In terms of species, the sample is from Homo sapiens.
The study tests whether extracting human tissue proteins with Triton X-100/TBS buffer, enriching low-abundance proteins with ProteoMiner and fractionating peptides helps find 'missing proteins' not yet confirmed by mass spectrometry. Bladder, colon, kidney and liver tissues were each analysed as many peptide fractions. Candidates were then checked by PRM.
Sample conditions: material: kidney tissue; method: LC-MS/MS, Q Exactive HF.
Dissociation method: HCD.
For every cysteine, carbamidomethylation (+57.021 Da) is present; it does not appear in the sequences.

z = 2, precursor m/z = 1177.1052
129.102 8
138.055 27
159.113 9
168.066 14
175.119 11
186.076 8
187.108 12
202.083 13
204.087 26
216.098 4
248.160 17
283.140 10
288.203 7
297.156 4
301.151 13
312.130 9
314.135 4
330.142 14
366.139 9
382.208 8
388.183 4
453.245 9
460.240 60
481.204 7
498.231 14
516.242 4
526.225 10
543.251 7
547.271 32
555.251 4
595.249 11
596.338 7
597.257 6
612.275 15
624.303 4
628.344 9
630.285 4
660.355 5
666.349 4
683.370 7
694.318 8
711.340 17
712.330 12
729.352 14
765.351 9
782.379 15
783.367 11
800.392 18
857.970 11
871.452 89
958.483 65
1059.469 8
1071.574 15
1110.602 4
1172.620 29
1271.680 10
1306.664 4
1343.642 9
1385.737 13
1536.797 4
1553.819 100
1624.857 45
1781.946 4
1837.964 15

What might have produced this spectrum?
SVNSQGGVAPANVTLSPNLSPDTK [0.99]

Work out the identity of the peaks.
mz,ion
248.160,y2
460.240,y4
547.271,y5
660.355,y6
871.452,y8
958.483,y9
1071.574,y10
1172.620,y11
1271.680,y12
1385.737,y13
1553.819,y15
1624.857,y16
1837.964,y19
187.108,b2
301.151,b3
388.183,b4
516.242,b5
630.285,b7
729.352,b8
800.392,b9
129.102,y1-H2O
1536.797,y15-NH3
283.140,b3-H2O
498.231,b5-H2O
555.251,b6-H2O
612.275,b7-H2O
711.340,b8-H2O
712.330,b8-NH3
782.379,b9-H2O
783.367,b9-NH3
159.113,a2
202.083,internal-NS
216.098,internal-SQ
312.130,internal-NSQ-H2O
314.135,internal-PDT
330.142,internal-NSQ
382.208,internal-PANV
596.338,internal-PANVTL
624.303,internal-PNLSPD

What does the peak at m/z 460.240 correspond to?
The peak at m/z 460.240 is y4: the last 4 residues (PDTK), charge 1+.

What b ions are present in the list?
b2, b3, b4, b5, b7, b8 and b9.